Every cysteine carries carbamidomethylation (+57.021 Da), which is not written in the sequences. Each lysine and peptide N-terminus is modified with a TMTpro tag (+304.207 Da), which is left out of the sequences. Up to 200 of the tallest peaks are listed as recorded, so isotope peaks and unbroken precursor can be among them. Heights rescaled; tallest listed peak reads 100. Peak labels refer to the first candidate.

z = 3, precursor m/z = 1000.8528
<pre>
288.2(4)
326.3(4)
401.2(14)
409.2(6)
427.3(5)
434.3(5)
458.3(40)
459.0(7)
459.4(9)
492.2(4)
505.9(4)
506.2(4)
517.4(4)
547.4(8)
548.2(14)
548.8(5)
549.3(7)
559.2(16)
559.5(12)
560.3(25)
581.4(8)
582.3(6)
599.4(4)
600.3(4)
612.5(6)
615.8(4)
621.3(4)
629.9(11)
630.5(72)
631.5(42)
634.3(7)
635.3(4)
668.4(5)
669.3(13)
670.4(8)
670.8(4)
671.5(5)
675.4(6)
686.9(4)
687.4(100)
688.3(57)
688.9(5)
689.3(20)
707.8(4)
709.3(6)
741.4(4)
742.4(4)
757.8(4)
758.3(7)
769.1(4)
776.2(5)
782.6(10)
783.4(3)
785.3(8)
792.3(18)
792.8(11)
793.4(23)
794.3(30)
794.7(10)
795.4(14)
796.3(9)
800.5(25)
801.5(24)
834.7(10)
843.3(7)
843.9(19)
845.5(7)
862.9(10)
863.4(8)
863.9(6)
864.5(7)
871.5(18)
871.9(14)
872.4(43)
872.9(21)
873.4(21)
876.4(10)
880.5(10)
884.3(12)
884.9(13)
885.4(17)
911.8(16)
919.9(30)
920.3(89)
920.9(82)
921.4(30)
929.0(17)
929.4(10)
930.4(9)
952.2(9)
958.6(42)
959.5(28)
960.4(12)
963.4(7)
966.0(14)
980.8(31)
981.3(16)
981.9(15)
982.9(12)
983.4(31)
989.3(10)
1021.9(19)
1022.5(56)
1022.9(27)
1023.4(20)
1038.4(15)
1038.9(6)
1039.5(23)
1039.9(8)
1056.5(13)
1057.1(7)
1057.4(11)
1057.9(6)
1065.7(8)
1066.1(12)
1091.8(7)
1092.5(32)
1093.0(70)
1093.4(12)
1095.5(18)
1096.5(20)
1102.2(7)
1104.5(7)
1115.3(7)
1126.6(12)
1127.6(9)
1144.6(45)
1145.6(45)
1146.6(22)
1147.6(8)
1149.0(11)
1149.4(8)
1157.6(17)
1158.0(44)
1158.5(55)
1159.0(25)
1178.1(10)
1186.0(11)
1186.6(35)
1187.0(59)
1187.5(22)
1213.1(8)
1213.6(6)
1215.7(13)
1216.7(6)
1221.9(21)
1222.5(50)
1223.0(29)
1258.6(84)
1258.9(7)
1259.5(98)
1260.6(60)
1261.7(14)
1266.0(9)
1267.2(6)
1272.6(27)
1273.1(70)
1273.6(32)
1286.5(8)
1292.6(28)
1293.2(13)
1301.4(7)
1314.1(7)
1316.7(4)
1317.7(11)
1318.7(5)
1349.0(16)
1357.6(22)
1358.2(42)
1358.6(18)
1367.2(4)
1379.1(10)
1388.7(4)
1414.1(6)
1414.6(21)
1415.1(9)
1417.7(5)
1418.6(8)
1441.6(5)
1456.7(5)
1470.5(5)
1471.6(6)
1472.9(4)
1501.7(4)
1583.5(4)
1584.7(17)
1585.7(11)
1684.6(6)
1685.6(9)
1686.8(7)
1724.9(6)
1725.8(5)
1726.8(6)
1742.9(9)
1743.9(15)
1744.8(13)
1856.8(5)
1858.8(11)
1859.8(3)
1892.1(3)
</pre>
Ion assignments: y2 +LR at 288.2; y3 +L at 401.2; y4 +G at 458.3; y5 +T at 559.5; y6 +A at 630.5; y7 +G at 687.4; y8 +L at 800.5; y9 +A at 871.5; y10 +S at 958.6; y11 +W at 1144.6; y12 +A at 1215.7; y13 +T at 1316.7; y14 +T at 1417.7; y14++ at 709.3; y17 +PDL at 1742.9; y17++ at 872.4; b1 +E at 434.3; b2 +L at 547.4; b3 +S at 634.3; b4 +C at 794.3; b7 +PFG at 1095.5; b8 +Y at 1258.6; b14++ at 929.0; b15++ +W at 1021.9; b16++ +S at 1065.7; b18++ +AL at 1158.0; b19++ +G at 1186.6; b20++ +A at 1221.9; y11-H2O at 1126.6; b16-H2O++ at 1056.5; y7 13C at 688.3; y10 13C at 959.5; y12 13C at 1216.7
Putative IDs:
1. ELSCPFGYPDLTTAWSALGATGLLR: confident, 99%
Modified residues: only the fixed ones
Molecular formula: C130[13C]7H211N31[15N]2O40S
Calculated monoisotopic mass: 2999.5387 Da
Bond coverage: 19 of 24
Protein: Methyltransferase (KY5_6657, A0A291QJQ8)
Position in protein: 194-218
Species: Streptomyces formicae
Precursor neutral mass: 2999.537 Da
Order taken from the database: P5-G7, P9-L11, L24-R25

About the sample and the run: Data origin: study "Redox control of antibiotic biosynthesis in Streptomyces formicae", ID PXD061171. Derived from Streptomyces formicae. Sample conditions: material: whole-cell biomass; medium: SFM agar; time: 5 days growth. The digesting enzyme was trypsin. Data were collected with CID fragmentation on Orbitrap Eclipse. Fragment masses are of low resolution, good to about 0.5 m/z.